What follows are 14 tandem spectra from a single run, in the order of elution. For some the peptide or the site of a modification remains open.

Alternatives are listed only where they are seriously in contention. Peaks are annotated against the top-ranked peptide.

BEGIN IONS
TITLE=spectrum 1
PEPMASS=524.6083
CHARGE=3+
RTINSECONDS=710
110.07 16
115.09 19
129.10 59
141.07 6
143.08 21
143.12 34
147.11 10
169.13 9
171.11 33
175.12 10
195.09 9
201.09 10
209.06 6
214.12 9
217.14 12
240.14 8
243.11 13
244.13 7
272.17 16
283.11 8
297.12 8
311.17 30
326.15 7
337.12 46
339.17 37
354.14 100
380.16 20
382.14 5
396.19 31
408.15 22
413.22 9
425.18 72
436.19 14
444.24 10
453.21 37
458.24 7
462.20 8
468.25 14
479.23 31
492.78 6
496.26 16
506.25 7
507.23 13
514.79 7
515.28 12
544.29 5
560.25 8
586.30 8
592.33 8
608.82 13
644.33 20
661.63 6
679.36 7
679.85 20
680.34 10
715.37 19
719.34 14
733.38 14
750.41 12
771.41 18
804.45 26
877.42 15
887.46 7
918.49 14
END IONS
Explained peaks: 175.12: y1, 679.36: y5, 750.41: y6, 887.46: y7, 444.24: y7^2, 544.29: y9^2, 608.82: y10^2, 644.33: y11^2, 679.85: y12^2, 715.37: y13^2, 143.08: b2, 214.12: b3, 586.30: b7, 733.38: y6-NH3, 115.09: a2, 110.07: imm(H)
Leading candidate: AAAAAETVHAH[Oxidation]THLR 35%; AAAAAETVHAHTH[Oxidation]LR 35%
The peaks do not settle the modification site.

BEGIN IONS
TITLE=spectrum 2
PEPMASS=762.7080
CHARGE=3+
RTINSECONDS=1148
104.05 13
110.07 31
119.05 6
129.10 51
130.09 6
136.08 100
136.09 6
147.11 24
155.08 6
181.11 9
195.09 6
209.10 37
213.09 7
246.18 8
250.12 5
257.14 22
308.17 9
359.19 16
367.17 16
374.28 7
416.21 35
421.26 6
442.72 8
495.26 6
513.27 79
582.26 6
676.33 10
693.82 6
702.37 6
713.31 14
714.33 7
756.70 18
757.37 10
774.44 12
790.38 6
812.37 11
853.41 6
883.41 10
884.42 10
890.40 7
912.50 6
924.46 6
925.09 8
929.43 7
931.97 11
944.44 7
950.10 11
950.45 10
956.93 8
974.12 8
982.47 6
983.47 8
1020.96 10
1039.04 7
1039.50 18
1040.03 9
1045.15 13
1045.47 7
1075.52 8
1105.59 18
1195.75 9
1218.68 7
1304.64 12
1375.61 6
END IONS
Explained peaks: 147.11: y1, 246.18: y2, 374.28: y3, 774.44: y7, 1304.64: y11, 931.97: y17^2, 1039.50: y19^2, 209.10: b2, 582.26: b6, 713.31: b7, 812.37: b8, 883.41: b9, 982.47: b10, 1375.61: b13, 956.93: b18^2, 1020.96: b19^2, 129.10: y1-H2O, 130.09: y1-NH3, 693.82: y12-NH3^2, 890.40: b17-H2O^2, 181.11: a2, 756.70: precursor-H2O^3, 195.09: int. HG, 104.05: imm(M), 110.07: imm(H), 136.08: imm(Y), 884.42: b9 13C
Leading candidate: HASQTGMVAVN[Deamidated]DYHGDLDKVK 90%
Modified residues: deamidation on N11; Elemental formula: C97H152N28O34S; Calculated monoisotopic mass: 2285.0746 Da

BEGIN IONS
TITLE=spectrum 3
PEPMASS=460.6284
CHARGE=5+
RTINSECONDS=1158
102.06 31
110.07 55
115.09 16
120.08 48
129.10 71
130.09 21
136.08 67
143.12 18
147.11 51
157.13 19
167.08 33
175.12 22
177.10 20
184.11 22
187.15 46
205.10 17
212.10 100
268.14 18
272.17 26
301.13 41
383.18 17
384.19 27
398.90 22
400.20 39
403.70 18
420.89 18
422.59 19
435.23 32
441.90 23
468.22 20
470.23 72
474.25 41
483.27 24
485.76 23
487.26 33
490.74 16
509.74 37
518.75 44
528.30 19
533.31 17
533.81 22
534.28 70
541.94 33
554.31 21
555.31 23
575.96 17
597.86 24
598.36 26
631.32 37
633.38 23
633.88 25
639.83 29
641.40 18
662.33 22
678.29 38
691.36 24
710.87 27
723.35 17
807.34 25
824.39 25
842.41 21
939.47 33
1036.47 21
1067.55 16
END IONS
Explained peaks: 147.11: y1, 842.41: y7, 939.47: y8, 470.23: y8^2, 384.19: y10^3, 528.30: b4, 691.36: b5, 403.70: b6^2, 468.22: b7^2, 1036.47: b8, 518.75: b8^2, 129.10: y1-H2O, 130.09: y1-NH3, 723.35: y6-H2O, 824.39: y7-H2O, 509.74: b8-H2O^2, 400.20: int. YHV, 102.06: imm(E), 110.07: imm(H), 136.08: imm(Y)
Leading candidate: KYHVYDETIPNPTDENVHK 90%
Modified residues: none; Elemental formula: C102H151N27O34; Calculated monoisotopic mass: 2298.0917 Da

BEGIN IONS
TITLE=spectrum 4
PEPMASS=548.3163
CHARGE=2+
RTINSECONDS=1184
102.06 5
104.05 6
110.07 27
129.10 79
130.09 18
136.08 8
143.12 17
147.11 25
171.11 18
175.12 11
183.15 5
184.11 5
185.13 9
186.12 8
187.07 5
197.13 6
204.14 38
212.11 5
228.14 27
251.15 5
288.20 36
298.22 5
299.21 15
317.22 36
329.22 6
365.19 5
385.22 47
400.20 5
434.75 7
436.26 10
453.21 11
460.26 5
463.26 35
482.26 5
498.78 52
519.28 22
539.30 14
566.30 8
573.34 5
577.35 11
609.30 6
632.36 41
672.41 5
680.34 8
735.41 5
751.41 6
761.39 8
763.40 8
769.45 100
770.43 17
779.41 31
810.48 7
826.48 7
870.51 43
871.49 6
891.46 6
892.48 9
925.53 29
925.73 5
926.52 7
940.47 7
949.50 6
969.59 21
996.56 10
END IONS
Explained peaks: 147.11: y1, 204.14: y2, 317.22: y3, 519.28: y5, 632.36: y6, 385.22: y7^2, 434.75: y8^2, 925.53: y9, 463.26: y9^2, 996.56: y10, 498.78: y10^2, 171.11: b2, 228.14: b3, 577.35: b6, 779.41: b8, 892.48: b9, 949.50: b10, 129.10: y1-H2O, 130.09: y1-NH3, 186.12: y2-H2O, 299.21: y3-H2O, 751.41: y7-H2O, 761.39: b8-H2O, 143.12: a2, 539.30: precursor-H2O^2, 251.15: int. HL, 365.19: int. AGVH, 453.21: int. HLSD, 110.07: imm(H)
Leading candidate: VAGVHLSDLGK 99%
Modified residues: none; Elemental formula: C48H82N14O15; Calculated monoisotopic mass: 1094.6084 Da

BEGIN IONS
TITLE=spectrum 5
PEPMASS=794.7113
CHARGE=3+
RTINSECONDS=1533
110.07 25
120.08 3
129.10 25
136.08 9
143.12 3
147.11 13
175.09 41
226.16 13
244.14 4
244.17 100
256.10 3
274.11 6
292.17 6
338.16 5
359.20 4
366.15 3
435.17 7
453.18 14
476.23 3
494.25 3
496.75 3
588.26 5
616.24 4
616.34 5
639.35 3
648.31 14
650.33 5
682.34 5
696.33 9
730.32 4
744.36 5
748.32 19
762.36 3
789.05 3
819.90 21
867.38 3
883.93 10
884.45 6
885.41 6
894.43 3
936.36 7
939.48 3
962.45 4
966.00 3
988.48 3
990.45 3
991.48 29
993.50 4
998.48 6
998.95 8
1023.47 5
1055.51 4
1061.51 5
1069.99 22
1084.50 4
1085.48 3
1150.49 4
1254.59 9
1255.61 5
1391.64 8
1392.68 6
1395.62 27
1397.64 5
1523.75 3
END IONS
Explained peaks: 147.11: y1, 244.17: y2, 359.20: y3, 616.34: y6, 894.43: y8, 991.48: y9, 819.90: y16^2, 453.18: b3, 616.24: b4, 1254.59: b11, 1391.64: b12, 696.33: b12^2, 1069.99: b19^2, 129.10: y1-H2O, 226.16: y2-H2O, 762.36: y15-H2O^2, 435.17: b3-H2O, 292.17: int. YK, 366.15: int. W[Oxidation]Y, 494.25: int. W[Oxidation]YK, 110.07: imm(H), 136.08: imm(Y)
Leading candidate: YSW[Oxidation]YKPGADGLHPYDGVTDPK 70%

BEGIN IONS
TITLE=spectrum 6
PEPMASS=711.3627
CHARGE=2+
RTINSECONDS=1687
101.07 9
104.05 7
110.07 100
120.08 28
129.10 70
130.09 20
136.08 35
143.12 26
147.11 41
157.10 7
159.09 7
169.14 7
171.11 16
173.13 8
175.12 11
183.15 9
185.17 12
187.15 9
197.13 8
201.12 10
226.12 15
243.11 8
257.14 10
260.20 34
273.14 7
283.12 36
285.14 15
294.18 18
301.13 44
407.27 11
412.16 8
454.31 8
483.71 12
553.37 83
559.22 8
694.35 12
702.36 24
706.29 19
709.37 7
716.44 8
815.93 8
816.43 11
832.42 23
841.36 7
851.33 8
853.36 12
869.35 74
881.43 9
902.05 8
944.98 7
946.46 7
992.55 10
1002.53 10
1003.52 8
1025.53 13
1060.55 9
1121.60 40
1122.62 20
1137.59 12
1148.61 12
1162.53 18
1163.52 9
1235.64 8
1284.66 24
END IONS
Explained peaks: 147.11: y1, 260.20: y2, 553.37: y5, 716.44: y6, 992.55: y8, 1121.60: y9, 301.13: b2, 559.22: b4, 706.29: b5, 869.35: b6, 483.71: b7^2, 1162.53: b9, 129.10: y1-H2O, 130.09: y1-NH3, 283.12: b2-H2O, 412.16: b3-H2O, 851.33: b6-H2O, 273.14: a2, 702.36: precursor-H2O^2, 169.14: int. PV-CO, 197.13: int. PV, 294.18: int. PPV, 407.27: int. PPVI, 110.07: imm(H), 120.08: imm(F), 136.08: imm(Y)
Leading candidate: H[Oxidation]FEEFYPPVIK 30%

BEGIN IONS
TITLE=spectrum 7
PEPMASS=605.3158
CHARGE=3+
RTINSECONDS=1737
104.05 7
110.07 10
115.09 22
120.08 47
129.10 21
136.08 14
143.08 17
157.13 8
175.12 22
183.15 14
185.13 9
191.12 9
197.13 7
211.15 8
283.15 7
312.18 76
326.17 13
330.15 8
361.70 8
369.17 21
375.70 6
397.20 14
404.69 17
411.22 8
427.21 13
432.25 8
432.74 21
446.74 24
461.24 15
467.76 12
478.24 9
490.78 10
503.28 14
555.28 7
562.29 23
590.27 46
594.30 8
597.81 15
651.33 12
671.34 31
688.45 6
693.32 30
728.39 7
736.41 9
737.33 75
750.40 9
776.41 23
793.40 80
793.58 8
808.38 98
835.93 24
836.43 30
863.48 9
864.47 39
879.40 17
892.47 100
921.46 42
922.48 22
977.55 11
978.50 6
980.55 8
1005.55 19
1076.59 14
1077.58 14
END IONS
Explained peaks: 175.12: y1, 478.24: y8^2, 562.29: y10^2, 597.81: y11^2, 671.34: y12^2, 776.41: y14^2, 104.05: imm(M), 120.08: imm(F)
Leading candidate: FNPIFAPAPSPMDRPR at M+1 85%
Modified residues: none; Elemental formula: C83H125N23O21S; Calculated monoisotopic mass: 1811.9141 Da

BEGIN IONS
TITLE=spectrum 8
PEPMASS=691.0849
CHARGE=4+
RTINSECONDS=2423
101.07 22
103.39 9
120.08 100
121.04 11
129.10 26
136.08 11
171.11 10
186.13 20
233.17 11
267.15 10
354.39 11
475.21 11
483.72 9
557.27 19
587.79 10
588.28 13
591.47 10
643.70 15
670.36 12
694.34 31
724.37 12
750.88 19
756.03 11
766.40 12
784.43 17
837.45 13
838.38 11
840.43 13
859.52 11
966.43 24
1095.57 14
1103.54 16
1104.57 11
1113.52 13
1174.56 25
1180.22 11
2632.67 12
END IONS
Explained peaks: 557.27: y5, 670.36: y6, 1103.54: y10, 1174.56: y11, 587.79: y11^2, 694.34: y13^2, 750.88: y14^2, 838.38: b9, 966.43: b10, 483.72: b10^2, 1113.52: b11, 129.10: y1-H2O, 186.13: y2-H2O, 475.21: b10-NH3^2, 171.11: int. VA, 101.07: imm(Q), 120.08: imm(F)
Leading candidate: TGDPHSATAQFFINVADNGFLDHTGK at M+1 90%
Modified residues: none; Elemental formula: C122H178N34O40; Calculated monoisotopic mass: 2759.2940 Da

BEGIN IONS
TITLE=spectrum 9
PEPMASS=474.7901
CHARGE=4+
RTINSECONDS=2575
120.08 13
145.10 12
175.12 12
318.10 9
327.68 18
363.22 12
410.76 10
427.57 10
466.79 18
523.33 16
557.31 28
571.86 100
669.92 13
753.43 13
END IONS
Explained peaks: 175.12: y1, 466.79: y7^2, 523.33: y8^2, 571.86: y9^2, 669.92: y11^2, 557.31: b5, 327.68: b6^2, 753.43: b7, 145.10: a2, 120.08: imm(F)
Leading candidate: TADRLPVPLLVFLERR at M+1 90%
Modified residues: none; Elemental formula: C87H147N25O22; Calculated monoisotopic mass: 1894.1153 Da

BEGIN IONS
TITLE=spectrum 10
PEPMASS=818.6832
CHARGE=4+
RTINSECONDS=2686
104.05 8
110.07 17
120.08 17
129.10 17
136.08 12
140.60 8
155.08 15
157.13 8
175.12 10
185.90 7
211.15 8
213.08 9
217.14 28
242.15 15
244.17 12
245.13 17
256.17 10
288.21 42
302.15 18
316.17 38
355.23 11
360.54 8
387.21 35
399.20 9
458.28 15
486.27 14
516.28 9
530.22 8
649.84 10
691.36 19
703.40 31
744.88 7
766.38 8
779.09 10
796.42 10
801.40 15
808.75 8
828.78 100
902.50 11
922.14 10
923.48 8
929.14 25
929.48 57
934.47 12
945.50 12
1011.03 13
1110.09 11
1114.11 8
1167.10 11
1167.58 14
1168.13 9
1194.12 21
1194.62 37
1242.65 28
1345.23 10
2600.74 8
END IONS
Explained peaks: 175.12: y1, 691.36: y7, 649.84: y12^2, 1110.09: y20^2, 1194.12: y22^2, 796.42: y22^3, 1242.65: y23^2, 828.78: y23^3, 929.14: y26^3, 245.13: b2, 316.17: b3, 387.21: b4, 486.27: b5, 1168.13: b22-NH3^2, 217.14: a2, 458.28: a5, 155.08: int. PG, 242.15: int. LQ, 256.17: int. LAA, 302.15: int. PGF, 399.20: int. PGFP, 104.05: imm(M), 110.07: imm(H), 120.08: imm(F), 929.48: y26^3 13C, 1194.62: y22^2 13C
Leading candidate: MLAAVPGFPPAAQMLVLQHHELLDGTGFPGR at M+1 85%
Modified residues: none; Elemental formula: C149H232N40O39S2; Calculated monoisotopic mass: 3269.6842 Da

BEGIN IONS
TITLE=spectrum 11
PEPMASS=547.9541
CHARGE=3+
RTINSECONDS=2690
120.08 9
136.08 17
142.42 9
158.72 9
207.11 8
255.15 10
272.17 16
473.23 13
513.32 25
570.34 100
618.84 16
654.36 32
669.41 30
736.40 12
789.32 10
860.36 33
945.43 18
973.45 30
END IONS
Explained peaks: 272.17: y2, 513.32: y5, 570.34: y6, 669.41: y7, 618.84: y12^2, 654.36: y13^2, 789.32: b8, 860.36: b9, 973.45: b10, 255.15: y2-NH3, 120.08: imm(F), 136.08: imm(Y)
Leading candidate: GGGYAFVDAIVGGAIPR with a sodium ion in place of a proton (+21.982 Da) (unlocalised) 90%

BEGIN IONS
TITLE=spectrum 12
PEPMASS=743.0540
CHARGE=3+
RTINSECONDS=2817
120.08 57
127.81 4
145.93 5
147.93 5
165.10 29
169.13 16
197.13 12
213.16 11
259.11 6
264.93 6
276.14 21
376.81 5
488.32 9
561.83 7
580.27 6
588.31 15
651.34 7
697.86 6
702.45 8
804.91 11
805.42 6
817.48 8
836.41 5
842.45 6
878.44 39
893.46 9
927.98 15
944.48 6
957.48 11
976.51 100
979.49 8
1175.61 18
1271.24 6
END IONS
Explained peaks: 488.32: y4, 702.45: y6, 817.48: y7, 697.86: y12^2, 804.91: y14^2, 878.44: y15^2, 927.98: y16^2, 976.51: y17^2, 276.14: b2, 259.11: b2-NH3, 169.13: int. PV-CO, 197.13: int. PV, 120.08: imm(F)
Leading candidate: FQPVFVDEPTVEDTISILR with a sodium ion in place of a proton (+21.982 Da); the site is not settled 40%

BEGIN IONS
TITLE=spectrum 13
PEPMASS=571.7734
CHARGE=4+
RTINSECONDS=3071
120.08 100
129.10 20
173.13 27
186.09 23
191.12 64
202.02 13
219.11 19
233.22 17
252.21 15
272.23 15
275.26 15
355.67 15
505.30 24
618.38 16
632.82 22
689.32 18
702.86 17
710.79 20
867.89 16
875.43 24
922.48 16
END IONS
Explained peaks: 505.30: y5, 618.38: y6, 875.43: y16^2, 689.32: y19^3, 219.11: b2, 710.79: b13^2, 129.10: y1-H2O, 191.12: a2, 186.09: int. AN, 120.08: imm(F)
Leading candidate: AFANMAEAFKDADVFLGLSTK, carrying a calcium ion in place of two protons (+37.947 Da) at an undetermined site 40%

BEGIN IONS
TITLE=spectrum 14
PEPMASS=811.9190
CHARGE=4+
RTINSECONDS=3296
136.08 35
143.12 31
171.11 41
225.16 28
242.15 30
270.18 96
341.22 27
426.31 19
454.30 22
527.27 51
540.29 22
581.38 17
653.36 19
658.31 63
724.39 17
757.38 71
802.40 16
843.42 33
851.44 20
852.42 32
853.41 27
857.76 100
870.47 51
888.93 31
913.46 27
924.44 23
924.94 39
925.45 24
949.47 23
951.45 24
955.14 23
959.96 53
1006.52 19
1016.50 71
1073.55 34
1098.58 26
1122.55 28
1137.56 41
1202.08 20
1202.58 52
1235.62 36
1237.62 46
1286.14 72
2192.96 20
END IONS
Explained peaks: 527.27: y5, 658.31: y6, 757.38: y7, 870.47: y8, 1098.58: y10, 853.41: y15^2, 888.93: y16^2, 924.44: y17^2, 959.96: y18^2, 1016.50: y19^2, 1137.56: y21^2, 1202.08: y22^2, 1237.62: y23^2, 1286.14: y24^2, 857.76: y24^3, 171.11: b2, 270.18: b3, 454.30: b5, 951.45: y18-NH3^2, 143.12: a2, 426.31: a5, 242.15: int. LAG, 341.22: int. VLAG, 653.36: int. PAEEIL, 136.08: imm(Y), 924.94: y17^2 13C, 1202.58: y22^2 13C
Leading candidate: GLVLAGYPAEEILAAAEEQQADLIVMGTHGR plus a sodium ion in place of a proton (+21.982 Da), site not determined 90%

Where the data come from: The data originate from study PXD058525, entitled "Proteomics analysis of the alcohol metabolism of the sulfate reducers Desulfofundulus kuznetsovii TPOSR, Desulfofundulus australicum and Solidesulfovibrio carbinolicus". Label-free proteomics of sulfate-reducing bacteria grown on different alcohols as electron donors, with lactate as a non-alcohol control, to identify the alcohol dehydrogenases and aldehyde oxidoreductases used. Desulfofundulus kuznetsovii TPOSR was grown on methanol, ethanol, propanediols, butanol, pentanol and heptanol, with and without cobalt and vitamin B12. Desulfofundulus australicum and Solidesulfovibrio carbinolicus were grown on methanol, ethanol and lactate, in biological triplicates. Experimental condition: material: cells; genotype: wild type; treatment: electron donor: methanol; dose: 20 mM; medium: sulfate basal medium with cobalt and vitamin B12; time: mid-exponential phase. Digestion protease: trypsin. Fragment spectra were generated by HCD and measured on Orbitrap Exploris 480.